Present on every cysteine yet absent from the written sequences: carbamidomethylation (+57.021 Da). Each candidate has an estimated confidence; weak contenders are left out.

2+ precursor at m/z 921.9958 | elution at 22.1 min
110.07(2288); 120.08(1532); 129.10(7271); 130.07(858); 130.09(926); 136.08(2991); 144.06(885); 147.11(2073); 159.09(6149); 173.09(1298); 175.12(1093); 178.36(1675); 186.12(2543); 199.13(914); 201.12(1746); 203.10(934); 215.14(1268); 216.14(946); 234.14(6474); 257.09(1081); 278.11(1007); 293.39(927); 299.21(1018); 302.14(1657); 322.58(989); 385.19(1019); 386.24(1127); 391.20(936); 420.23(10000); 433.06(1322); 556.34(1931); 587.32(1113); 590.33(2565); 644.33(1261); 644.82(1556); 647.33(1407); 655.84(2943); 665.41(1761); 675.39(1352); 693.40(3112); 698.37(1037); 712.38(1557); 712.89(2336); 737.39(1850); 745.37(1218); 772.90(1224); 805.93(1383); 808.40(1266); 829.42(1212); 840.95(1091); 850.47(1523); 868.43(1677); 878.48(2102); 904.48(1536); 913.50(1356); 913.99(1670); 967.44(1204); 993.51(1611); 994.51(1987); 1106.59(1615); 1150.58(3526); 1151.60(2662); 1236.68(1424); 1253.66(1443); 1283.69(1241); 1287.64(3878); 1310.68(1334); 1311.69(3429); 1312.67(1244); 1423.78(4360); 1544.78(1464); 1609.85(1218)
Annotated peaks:
ion	m/z
H immonium	110.07
F immonium	120.08
y(1)-H2O	129.10
y(1)-NH3	130.09
y(1)	147.11
W immonium	159.09
b(2)	186.12
int LS	201.12
y(2)-H2O	216.14
y(2)	234.14
b(3)	299.21
b(4)	386.24
y(3)	420.23
b(6)	556.34
y(5)	590.33
y(11)^2	644.33
y(11)^2 M+1	644.82
b(13)-NH3^2	647.33
b(13)^2	655.84
b(7)-H2O	675.39
b(7)	693.40
b(14)^2	712.38
b(14)^2 M+1	712.89
y(6)	737.39
y(14)^2	772.90
y(15)^2	829.42
y(7)	850.47
b(9)	878.48
p-NH3^2	913.50
b(10)	993.51
b(10) M+1	994.51
b(11)	1106.59
y(10)	1150.58
b(12)	1253.66
y(11)	1287.64
b(13)	1310.68
b(14)	1423.78
y(14)	1544.78
b(15)	1609.85
Call: GKLSGLHGQDLFGIWSK, 99%
Mods: none; Molecular formula: C85H131N23O23; Intensity explained: 68%; Cleavages seen: 13 of 16; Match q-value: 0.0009; Protein's organism: Homo sapiens; Precursor neutral mass: 1841.977 Da; Cleavage: one end was not made by the enzyme; Order not fixed by the main ion series: G1-K2, G5-L6, G8-Q9

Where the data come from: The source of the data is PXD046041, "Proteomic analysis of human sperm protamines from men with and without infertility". Sample source (organism): Homo sapiens. Conditions of this sample: material: sperm; extract: acid-extracted protamines, gel bands of protamine 1 and 2. Proteolytic enzyme: trypsin. Analysis was carried out on Orbitrap Fusion Lumos.